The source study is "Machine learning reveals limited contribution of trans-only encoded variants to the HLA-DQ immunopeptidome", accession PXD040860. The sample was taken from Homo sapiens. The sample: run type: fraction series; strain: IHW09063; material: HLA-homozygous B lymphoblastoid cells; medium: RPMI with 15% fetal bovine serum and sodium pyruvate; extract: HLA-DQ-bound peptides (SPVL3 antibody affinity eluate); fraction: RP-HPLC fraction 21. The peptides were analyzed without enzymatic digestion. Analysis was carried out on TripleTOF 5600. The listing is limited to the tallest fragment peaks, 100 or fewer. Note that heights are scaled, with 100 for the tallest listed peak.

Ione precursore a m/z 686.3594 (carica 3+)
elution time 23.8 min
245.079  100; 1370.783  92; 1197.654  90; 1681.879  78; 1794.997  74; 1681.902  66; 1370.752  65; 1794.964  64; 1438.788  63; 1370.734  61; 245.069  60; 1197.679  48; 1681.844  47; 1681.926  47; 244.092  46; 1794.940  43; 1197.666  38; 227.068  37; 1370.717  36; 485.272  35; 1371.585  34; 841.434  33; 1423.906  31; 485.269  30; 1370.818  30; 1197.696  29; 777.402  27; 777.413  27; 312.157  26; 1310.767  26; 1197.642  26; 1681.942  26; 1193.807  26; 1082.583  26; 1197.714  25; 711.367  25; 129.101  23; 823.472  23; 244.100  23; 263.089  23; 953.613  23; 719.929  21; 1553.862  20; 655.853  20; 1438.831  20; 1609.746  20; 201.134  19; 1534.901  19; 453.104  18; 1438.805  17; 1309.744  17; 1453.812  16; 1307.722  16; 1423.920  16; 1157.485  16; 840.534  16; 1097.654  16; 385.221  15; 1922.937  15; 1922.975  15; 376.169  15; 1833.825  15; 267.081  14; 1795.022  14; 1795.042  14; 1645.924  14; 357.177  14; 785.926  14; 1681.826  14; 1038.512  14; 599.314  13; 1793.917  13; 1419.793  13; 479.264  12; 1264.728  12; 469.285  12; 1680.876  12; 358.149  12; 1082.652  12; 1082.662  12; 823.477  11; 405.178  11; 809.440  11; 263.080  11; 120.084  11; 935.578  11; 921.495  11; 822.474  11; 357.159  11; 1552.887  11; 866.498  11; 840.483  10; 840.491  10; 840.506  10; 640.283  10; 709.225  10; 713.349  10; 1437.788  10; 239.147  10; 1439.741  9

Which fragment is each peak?
* 263.089 = y2 +ED
* 376.169 = y3 +L
* 840.491 = b7
* 953.613 = b8 +I
* 1082.652 = b9 +E
* 1197.642 = b10 +D
* 599.314 = b10²⁺
* 1310.767 = b11 +L
* 655.853 = b11²⁺
* 1438.788 = b12 +Q
* 1553.862 = b13 +D
* 777.413 = b13²⁺
* 1681.879 = b14 +Q
* 841.434 = b14²⁺
* 1794.964 = b15 +L
* 245.079 = y2-H2O
* 358.149 = y3-H2O
* 239.147 = b2-H2O
* 822.474 = b7-H2O
* 823.472 = b7-NH3
* 935.578 = b8-H2O
* 711.367 = b12-NH3²⁺
* 357.177 = IDQ internal
* 485.272 = KIDQ internal
* 823.477 = b7-H2O+i

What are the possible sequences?
KQVKIDQIEDLQDQLED, 99%

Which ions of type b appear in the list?
b7, b8, b9, b10, b11, b12, b13, b14 and b15.